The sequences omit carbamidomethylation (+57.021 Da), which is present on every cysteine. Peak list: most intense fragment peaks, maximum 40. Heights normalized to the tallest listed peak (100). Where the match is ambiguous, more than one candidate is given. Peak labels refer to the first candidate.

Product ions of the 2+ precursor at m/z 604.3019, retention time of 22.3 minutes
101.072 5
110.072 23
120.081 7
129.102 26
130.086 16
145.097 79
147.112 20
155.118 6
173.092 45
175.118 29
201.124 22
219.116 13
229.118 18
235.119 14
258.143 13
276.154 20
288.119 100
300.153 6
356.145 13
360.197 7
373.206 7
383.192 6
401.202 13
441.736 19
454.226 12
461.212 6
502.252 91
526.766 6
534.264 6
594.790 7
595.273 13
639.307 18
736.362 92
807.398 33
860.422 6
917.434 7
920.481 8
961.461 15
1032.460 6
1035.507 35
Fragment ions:
147.112 → y1
276.154 → y2
502.252 → y4
639.307 → y5
736.362 → y6
807.398 → y7
920.481 → y8
1035.507 → y9
173.092 → b2
288.119 → b3
401.202 → b4
129.102 → y1-H2O
130.086 → y1-NH3
258.143 → y2-H2O
383.192 → b4-H2O
454.226 → b5-H2O
145.097 → a2
373.206 → a4
201.124 → internal-DL-CO
229.118 → internal-DL
235.119 → internal-PH
300.153 → internal-ADL
356.145 → internal-PEE
461.212 → internal-PHPE
110.072 → immonium H
Sequences that fit:
* TADLAPHPEEK (confident)
PTMs: none | Molecular formula: C52H82N14O19 | Theoretical neutral mass: 1206.5881 Da | Precursor mass error: +1.0 ppm | Explained intensity: 83% | Bonds covered: 8 of 10 | Source protein: Calcium uptake protein 1, mitochondrial (MICU1, Q9BPX6) | Organism: Homo sapiens | Precursor neutral mass: 1206.589 Da

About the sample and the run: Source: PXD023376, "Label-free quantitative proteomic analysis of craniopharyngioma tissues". The sample under study is from Homo sapiens. Sample details: material: tumor tissue; clinical group: papillary craniopharyngioma. Proteolysis was carried out with trypsin. Run on Q Exactive Plus, fragmented with HCD.